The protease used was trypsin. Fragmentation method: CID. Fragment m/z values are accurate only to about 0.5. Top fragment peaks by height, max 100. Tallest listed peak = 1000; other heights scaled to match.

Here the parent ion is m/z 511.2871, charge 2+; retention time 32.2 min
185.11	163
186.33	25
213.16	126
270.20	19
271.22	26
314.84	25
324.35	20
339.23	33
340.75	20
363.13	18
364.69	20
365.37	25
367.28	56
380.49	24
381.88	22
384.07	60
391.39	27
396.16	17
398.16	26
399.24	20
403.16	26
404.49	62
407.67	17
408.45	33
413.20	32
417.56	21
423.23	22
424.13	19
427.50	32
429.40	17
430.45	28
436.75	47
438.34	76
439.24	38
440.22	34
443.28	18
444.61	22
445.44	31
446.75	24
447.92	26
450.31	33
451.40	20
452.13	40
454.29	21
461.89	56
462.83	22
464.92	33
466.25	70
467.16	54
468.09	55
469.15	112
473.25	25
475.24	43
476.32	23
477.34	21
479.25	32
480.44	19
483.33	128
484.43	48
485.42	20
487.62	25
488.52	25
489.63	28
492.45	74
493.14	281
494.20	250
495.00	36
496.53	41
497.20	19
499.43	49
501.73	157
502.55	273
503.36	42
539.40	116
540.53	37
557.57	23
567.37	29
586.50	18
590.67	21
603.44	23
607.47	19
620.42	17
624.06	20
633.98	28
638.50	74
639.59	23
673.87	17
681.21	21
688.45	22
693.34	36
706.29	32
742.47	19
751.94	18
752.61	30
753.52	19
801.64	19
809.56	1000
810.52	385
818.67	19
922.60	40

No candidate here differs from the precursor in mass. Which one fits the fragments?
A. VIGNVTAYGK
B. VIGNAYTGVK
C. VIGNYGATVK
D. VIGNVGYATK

A
The b and y ion matches total 13 for A, 10 for B, 9 for C and 11 for D.

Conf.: very strong, 99%
Peaks accounted for:
a2: 185.11
b2: 213.16
y4: 438.34
b5: 483.33
b5 isotope: 484.43
p-H2O²⁺: 502.55
y5: 539.40
y5 isotope: 540.53
b6-NH3: 567.37
y8: 809.56
y8 isotope: 810.52
y9: 922.60